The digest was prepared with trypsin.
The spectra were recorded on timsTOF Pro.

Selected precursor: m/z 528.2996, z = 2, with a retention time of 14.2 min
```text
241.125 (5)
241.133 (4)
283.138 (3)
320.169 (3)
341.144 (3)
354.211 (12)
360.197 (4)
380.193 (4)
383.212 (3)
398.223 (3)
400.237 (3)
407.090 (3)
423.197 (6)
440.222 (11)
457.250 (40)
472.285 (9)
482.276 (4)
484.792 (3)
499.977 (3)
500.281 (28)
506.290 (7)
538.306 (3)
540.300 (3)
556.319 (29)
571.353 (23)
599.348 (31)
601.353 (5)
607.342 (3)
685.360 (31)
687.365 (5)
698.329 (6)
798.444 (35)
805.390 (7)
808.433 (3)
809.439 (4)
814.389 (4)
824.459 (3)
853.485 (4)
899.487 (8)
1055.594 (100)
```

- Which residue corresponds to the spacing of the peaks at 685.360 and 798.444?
  The difference is 113.084, which corresponds to leucine or isoleucine (L/I), residue mass 113.084.

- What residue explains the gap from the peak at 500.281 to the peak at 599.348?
  The gap comes to 99.067. The residue that fits is valine (V), residue mass 99.068.

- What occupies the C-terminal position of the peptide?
  R = arginine.

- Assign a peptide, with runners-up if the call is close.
  1. TRIEVPQGR, near certain

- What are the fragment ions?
  1055.594: precursor
457.250: y_4
798.444: y_7
599.348: b_5
685.360: y_6
556.319: y_5
500.281: b_4
571.353: a_5
354.211: b_3-17
440.222: y_4-17
472.285: a_4
360.197: y_3
824.459: b_7
283.138: internal PQG

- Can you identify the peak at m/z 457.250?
  It is y_4 at m/z 457.250: the last 4 residues (PQGR), charge 1+.

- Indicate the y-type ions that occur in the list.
  y3, y4, y5, y6 and y7.

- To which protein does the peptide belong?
  Vitelline membrane outer layer protein 1-like (LOC109059756, A0A8C1N443, Cyprinus carpio), residues 184 to 192; it is shared, with other genes numbering 6.